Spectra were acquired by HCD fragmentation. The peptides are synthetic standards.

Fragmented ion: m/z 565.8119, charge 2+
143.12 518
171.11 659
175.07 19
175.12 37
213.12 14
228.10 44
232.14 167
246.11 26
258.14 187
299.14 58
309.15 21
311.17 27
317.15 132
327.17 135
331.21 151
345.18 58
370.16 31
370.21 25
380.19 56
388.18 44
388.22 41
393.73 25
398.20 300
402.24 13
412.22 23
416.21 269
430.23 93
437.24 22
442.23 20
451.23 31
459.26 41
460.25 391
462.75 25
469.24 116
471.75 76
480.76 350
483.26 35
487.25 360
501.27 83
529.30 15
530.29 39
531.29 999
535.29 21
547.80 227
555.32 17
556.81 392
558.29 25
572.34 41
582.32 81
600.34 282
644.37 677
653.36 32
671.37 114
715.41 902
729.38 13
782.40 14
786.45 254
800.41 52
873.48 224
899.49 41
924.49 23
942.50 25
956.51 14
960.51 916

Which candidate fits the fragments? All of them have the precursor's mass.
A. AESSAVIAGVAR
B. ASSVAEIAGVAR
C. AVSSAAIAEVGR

Option C.

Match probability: 99%
Peaks accounted for: y1 = 175.12, y2 = 232.14, y3 = 331.21, y4 = 460.25, y5 = 531.29, y6 = 644.37, y7 = 715.41, y8 = 786.45, y8++ = 393.73, y9 = 873.48, y9++ = 437.24, y10 = 960.51, y10++ = 480.76, y11++ = 530.29, b2 = 171.11, b3 = 258.14, b4 = 345.18, b5 = 416.21, b6 = 487.25, b7 = 600.34, b8 = 671.37, b9 = 800.41, b10 = 899.49, b11 = 956.51, y10-H2O = 942.50, y10-H2O++ = 471.75, b4-H2O = 327.17, b5-H2O = 398.20, b6-H2O = 469.24, b7-H2O = 582.32, b8-H2O = 653.36, b9-H2O = 782.40, a2 = 143.12, a5 = 388.22, a6 = 459.26, a7 = 572.34, parent-H2O++ = 556.81, internal SS = 175.07, internal SSA-H2O = 228.10, internal SSA = 246.11, internal SSAA = 317.15